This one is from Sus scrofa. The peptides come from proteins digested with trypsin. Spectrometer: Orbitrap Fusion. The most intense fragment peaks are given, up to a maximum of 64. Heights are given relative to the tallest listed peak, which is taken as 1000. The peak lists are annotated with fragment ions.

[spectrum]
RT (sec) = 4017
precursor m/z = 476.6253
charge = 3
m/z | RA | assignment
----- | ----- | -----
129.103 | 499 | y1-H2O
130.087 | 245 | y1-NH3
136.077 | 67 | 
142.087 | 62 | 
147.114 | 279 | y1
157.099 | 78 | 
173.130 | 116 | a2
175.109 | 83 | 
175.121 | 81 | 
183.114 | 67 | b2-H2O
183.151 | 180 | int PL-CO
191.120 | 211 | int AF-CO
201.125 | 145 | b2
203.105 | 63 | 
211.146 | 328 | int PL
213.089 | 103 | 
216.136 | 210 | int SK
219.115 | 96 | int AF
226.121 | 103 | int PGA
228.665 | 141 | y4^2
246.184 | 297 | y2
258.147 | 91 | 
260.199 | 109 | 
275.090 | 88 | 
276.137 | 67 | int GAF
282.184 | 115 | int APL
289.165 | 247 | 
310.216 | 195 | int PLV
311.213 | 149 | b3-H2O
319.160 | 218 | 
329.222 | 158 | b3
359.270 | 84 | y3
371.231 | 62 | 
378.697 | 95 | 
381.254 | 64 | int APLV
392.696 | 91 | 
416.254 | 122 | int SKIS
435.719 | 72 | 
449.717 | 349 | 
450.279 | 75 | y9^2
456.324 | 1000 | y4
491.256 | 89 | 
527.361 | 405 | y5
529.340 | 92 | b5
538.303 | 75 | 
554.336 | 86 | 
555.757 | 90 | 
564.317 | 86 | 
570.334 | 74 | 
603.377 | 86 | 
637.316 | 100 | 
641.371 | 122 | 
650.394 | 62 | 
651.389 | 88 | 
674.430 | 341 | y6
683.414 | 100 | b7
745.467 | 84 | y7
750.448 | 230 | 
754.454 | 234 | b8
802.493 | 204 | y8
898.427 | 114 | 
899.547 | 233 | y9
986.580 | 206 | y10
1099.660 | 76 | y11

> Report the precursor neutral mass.
M = (m/z − 1.00728) × 3 = 1426.854 Da.

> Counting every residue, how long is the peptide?
It has 14 residues.

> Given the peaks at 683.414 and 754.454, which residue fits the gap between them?
Between the peaks lies a gap of 71.040, matching alanine (A), for which the residue mass is 71.037.

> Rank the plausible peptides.
ISKISPGAFAPLVK [almost certain, 99%]

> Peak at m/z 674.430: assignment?
The peak at m/z 674.430 is y6: the last 6 residues (FAPLVK), charge 1+.